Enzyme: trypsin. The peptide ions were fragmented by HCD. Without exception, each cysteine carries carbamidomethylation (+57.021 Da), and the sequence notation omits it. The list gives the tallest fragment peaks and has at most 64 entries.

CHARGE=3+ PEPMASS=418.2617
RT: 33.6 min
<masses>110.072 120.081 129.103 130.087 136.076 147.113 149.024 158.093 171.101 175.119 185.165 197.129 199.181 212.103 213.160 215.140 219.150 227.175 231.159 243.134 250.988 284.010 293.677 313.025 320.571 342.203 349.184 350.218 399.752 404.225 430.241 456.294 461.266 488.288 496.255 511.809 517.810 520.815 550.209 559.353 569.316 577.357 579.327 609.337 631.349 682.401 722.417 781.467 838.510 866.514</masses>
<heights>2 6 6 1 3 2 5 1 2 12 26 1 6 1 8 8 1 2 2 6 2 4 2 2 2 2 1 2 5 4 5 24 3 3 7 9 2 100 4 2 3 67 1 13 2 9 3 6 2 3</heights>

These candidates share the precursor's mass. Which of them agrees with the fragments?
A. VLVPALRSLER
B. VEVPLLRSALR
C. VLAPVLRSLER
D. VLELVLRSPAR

Answer: D, VLELVLRSPAR.

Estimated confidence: near certain
Assignments:
158.093	y1-NH3
175.119	y1
185.165	a2
213.160	b2
215.140	int. LE-CO
243.134	int. LE
293.677	y5++
342.203	b3
350.218	y6++
399.752	y7++
430.241	y4
456.294	y8++
511.809	y9-H2O++
520.815	y9++
569.316	y5-NH3
577.357	y10++
682.401	y6-NH3
781.467	y7-NH3